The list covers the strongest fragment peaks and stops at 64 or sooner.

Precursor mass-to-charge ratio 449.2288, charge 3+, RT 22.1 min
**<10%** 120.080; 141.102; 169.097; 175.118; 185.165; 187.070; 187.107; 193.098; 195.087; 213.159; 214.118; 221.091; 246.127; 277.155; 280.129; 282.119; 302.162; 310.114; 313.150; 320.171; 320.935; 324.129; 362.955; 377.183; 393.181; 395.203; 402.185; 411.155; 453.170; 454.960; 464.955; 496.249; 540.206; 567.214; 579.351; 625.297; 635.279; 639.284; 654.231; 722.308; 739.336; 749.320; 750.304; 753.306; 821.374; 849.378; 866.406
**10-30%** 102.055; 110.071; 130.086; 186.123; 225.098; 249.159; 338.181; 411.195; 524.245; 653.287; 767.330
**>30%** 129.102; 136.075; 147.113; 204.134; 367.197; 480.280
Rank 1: LSHGEENVIYGK 0.99
Mods: none | Theoretical neutral mass: 1344.6674 Da | Precursor error: -2.1 ppm | Backbone bonds with an ion: 9 of 11 | Species: Homo sapiens | Measured neutral mass: 1344.665 Da | Specificity: one end was not made by the enzyme | Order not shown by the fragments: L1-H3
Peaks accounted for: 102.055 (imm(E)); 110.071 (imm(H)); 129.102 (y1-H2O+); 130.086 (y1-NH3+); 136.075 (imm(Y)); 147.113 (y1+); 185.165 (internal VI-CO); 186.123 (y2-H2O+); 187.070 (internal GE); 187.107 (y2-NH3+); 193.098 (internal YG-CO); 195.087 (internal HG); 204.134 (y2+); 213.159 (internal VI); 214.118 (internal NV); 221.091 (internal YG); 225.098 (internal SH); 249.159 (internal IY-CO); 277.155 (internal IY); 282.119 (internal SHG); 320.171 (b3-H2O+); 324.129 (internal HGE); 338.181 (b3+); 367.197 (y3+); 395.203 (b4+); 453.170 (internal HGEE); 480.280 (y4+); 496.249 (a5+); 524.245 (b5+); 579.351 (y5+); 625.297 (a6+); 635.279 (b6-H2O+); 653.287 (b6+); 739.336 (a7+); 749.320 (b7-H2O+); 750.304 (b7-NH3+); 767.330 (b7+); 849.378 (b8-NH3+); 866.406 (b8+)

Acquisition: organism=Homo sapiens. Enzyme used for proteolysis: trypsin. The peptide ions were fragmented by HCD; the mass spectrometer was LTQ Orbitrap Velos.